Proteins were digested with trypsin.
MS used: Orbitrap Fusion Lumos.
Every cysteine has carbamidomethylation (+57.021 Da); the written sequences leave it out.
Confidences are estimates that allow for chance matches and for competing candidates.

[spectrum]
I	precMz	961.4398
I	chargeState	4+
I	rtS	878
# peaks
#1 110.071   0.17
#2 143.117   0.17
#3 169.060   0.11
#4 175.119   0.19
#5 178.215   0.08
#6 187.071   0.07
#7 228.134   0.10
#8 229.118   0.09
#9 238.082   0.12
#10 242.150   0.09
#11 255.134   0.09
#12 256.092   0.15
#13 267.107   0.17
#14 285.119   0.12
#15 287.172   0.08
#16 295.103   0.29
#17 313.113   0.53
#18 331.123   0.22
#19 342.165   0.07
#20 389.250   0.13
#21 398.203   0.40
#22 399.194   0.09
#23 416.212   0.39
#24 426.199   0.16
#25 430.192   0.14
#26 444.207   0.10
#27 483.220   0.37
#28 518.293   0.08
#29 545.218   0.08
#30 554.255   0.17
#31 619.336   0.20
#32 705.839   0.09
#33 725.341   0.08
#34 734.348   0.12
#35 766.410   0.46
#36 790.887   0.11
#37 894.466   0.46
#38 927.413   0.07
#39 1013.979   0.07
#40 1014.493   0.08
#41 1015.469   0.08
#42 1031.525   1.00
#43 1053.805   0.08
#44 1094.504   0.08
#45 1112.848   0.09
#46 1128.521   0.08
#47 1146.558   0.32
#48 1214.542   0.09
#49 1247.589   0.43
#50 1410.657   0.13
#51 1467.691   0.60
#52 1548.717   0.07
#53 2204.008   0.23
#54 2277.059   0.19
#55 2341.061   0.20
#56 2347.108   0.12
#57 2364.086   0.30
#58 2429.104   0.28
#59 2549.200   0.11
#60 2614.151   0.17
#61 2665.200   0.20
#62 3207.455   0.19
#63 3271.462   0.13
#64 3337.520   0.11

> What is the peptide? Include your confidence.
EGSGIGAIDSNLDWSHNFTNM[Oxidation]LGYTDHQFTELTR
Confidence in the match: 98%

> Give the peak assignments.
- y8+, 1031.525
- y12+, 1467.691
- b4-H2O+, 313.113
- y6+, 766.410
- y7+, 894.466
- y10+, 1247.589
- a5+, 416.212
- b6-H2O+, 483.220
- y9+, 1146.558
- y20-CH4SO+, 2364.086
- y18+, 2204.008
- b4+, 331.123
- y5+, 619.336
- y19+, 2341.061
- y22-CH4SO+, 2665.200
- y19-CH4SO+, 2277.059
- y1+, 175.119
- y27-CH4SO+, 3207.455
- b7-H2O+, 554.255
- H immonium, 110.071
- y21+, 2614.151
- b5-H2O+, 426.199
- b3-H2O+, 256.092
- int(IDSN), 430.192
- y11+, 1410.657
- y3+, 389.250
- y27+, 3271.462
- y12++, 734.348
- y13++, 790.887
- b2-H2O+, 169.060
- int(NL), 228.134
- b5+, 444.207
- y11++, 705.839
- int(ID), 229.118
- int(IGA), 242.150
- y20++, 1214.542
- y4+, 518.293
- y8-NH3+, 1014.493
- y12-H2O++, 725.341
- b2+, 187.071

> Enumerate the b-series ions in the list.
b2, b4 and b5.

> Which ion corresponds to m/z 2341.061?
m/z: 2341.061 | Ion: y19+ | Description: the last 19 residues (HNFTNMLGYTDHQFTELTR), charge 1+

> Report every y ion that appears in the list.
y1, y3, y4, y5, y6, y7, y8, y9, y10, y11, y12, y13, y18, y19, y20, y21 and y27.